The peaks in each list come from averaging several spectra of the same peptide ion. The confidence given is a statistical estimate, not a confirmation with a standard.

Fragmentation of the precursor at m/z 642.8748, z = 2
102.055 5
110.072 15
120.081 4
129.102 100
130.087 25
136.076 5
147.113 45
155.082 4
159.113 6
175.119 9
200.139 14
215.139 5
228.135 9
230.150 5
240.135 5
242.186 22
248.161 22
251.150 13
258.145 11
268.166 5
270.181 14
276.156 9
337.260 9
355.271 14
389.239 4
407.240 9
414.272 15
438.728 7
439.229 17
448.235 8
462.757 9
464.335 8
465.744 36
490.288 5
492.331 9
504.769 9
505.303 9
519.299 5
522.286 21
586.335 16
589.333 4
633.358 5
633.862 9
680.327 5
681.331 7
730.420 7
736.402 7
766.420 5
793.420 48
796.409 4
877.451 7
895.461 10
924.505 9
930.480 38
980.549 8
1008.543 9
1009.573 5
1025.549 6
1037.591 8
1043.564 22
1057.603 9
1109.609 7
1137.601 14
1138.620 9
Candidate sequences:
  LKLHGFNNLTK (confidence 99%)
Molecular formula: C59H97N17O15; Share of listed intensity explained: 66%; Bonds covered: 9 of 10
Matched peaks: 110.07 [H immonium], 120.08 [F immonium], 129.10 [y1-H2O], 130.09 [y1-NH3], 147.11 [y1], 200.14 [int(NL-CO)], 215.14 [int(LT)], 228.14 [int(NL)], 230.15 [y2-H2O], 242.19 [b2], 248.16 [y2], 251.15 [int(LH)], 337.26 [b3-H2O], 355.27 [b3], 462.76 [b8++], 464.34 [a4], 465.74 [y8++], 492.33 [b4], 519.30 [b9++], 522.29 [y9++], 586.34 [y10++], 589.33 [y5], 736.40 [y6], 793.42 [y7], 924.51 [b8], 930.48 [y8], 1025.55 [y9-H2O], 1037.59 [b9], 1043.56 [y9]

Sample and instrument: Species of origin: Escherichia coli. Acquired with HCD fragmentation.